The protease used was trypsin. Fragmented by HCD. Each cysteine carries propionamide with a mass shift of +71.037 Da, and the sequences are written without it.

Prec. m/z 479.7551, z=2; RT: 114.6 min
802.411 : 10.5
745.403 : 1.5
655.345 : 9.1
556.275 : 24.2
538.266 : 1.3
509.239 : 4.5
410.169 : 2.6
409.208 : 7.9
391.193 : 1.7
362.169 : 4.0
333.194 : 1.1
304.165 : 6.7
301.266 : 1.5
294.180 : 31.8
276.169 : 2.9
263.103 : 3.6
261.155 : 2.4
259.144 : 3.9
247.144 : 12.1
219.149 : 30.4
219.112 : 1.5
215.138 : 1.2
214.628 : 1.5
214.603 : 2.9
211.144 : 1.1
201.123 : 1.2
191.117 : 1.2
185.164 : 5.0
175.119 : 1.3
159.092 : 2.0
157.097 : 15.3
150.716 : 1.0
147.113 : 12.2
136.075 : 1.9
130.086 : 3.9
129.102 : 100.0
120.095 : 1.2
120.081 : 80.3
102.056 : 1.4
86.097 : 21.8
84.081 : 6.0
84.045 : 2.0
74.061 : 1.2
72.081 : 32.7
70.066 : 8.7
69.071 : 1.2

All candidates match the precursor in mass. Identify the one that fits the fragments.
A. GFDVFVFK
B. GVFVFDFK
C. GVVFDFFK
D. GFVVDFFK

B, GVFVFDFK.

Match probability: 99%
Annotation: 72.08 [imm V], 84.08 [imm K-NH3], 120.08 [imm F], 129.10 [a_2], 130.09 [y_1-NH3], 147.11 [y_1], 157.10 [b_2], 219.15 [VF-CO internal], 247.14 [VF internal], 263.10 [FD internal], 276.17 [a_3], 294.18 [y_2], 304.17 [b_3], 362.17 [VFD internal], 391.19 [y_3-H2O], 409.21 [y_3], 410.17 [FDF internal], 509.24 [FVFD internal], 538.27 [y_4-H2O], 556.28 [y_4], 655.35 [y_5], 802.41 [y_6]